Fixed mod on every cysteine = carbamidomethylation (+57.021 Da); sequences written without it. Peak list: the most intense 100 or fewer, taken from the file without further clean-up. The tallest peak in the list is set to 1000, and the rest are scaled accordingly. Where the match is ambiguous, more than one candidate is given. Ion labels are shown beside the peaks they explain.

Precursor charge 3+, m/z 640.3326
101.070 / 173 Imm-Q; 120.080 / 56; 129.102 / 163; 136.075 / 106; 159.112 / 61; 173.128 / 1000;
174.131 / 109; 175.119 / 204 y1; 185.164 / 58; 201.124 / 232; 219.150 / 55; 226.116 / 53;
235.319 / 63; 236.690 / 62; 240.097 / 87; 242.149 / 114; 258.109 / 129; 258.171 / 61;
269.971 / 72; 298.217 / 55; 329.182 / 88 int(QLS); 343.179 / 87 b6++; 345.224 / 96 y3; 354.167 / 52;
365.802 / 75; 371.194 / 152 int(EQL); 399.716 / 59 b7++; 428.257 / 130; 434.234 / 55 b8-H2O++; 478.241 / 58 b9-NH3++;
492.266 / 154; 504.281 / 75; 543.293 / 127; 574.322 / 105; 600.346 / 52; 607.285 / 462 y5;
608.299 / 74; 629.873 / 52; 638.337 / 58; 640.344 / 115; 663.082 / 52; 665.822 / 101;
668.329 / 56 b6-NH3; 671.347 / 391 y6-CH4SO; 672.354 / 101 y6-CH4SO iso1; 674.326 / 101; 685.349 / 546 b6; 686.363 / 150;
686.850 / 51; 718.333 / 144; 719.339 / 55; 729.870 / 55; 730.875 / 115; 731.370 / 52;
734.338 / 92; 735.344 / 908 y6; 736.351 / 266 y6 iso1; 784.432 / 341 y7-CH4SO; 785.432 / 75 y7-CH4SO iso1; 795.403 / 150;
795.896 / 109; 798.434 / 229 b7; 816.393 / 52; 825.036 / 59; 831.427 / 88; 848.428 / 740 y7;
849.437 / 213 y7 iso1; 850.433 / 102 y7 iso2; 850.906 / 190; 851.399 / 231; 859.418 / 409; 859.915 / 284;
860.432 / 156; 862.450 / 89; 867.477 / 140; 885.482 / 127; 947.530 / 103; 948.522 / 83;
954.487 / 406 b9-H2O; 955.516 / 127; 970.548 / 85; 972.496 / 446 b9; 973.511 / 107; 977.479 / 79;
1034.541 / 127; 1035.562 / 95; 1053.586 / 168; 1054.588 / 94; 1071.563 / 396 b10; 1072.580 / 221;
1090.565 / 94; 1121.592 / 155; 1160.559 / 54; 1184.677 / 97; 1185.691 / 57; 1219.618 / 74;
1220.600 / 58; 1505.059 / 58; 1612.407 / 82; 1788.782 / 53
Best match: KLADEQLSSVIQDM(ox)AVR (firm)
Theoretical neutral mass: 1917.9830 Da
Intensity explained: 43%
Bonds covered: 8 of 16
Organism: Homo sapiens
Precursor neutral mass: 1917.976 Da

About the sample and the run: The material is from Homo sapiens. enzyme=trypsin. Fragmentation was done with HCD.